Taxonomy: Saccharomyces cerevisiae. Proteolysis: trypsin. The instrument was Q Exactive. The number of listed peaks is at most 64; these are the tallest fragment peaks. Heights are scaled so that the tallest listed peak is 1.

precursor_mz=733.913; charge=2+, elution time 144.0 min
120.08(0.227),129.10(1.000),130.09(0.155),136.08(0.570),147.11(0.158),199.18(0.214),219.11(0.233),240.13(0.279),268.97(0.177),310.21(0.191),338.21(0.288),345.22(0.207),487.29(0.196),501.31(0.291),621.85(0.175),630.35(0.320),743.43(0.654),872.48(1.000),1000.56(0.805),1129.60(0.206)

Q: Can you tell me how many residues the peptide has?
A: Its length is 13 residues.

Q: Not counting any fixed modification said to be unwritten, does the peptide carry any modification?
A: Yes. Reportable: cyclisation to pyroglutamate on the N-terminus.

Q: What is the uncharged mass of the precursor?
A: Multiplying (m/z − 1.00728) by 2 gives a neutral mass of 1465.811 Da.

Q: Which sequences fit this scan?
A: [Gln->pyro-Glu]-QIIEKELEGVGIR - confident, 99%

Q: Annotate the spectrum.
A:
310.21  a3
338.21  b3
345.22  y3
501.31  y5
621.85  y11²⁺
630.35  y6
743.43  y7
872.48  y8
1000.56  y9
1129.60  y10

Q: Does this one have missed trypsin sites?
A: The sequence shows 1: after K5.